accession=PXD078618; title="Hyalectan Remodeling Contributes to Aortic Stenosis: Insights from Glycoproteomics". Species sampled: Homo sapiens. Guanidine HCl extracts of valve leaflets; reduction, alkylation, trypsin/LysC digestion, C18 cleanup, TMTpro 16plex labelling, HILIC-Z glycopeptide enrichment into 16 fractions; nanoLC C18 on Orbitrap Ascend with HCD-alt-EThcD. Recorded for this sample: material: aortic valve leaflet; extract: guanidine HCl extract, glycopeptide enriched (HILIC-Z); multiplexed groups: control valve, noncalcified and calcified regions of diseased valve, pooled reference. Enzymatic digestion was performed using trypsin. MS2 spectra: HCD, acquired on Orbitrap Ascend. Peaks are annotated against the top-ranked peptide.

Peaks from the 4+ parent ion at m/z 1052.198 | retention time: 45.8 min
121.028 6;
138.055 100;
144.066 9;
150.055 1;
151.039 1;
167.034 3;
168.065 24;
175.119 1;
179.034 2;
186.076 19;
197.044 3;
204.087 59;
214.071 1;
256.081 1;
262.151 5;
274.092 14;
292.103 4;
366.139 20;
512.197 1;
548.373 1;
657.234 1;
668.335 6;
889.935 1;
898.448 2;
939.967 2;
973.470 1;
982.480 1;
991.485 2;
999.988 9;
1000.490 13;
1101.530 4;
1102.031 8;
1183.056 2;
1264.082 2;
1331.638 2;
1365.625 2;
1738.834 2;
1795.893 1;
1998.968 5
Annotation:
175.119,y(1)+
262.151,y(2)+
668.335,y(6)+
973.470,y(9)+
1101.530,y(10)+
138.055,HexNAc fragment oxonium
144.066,HexNAc fragment oxonium
168.065,HexNAc-2H2O oxonium
186.076,HexNAc-H2O oxonium
204.087,HexNAc oxonium
274.092,NeuAc-H2O oxonium
292.103,NeuAc oxonium
366.139,HexHexNAc oxonium
512.197,HexHexNAcFuc oxonium
657.234,HexHexNAcNeuAc oxonium
898.448,Y0++
999.988,Y1++
1795.893,Y0+
1998.968,Y1+
1000.490,Y1++ iso1
Candidate sequences:
#1 [+304.2071]-FENQTGFPPPDSR plus an N-glycan near 2409 Da; its composition is open, taking the precursor as the M+1 isotope peak (90%)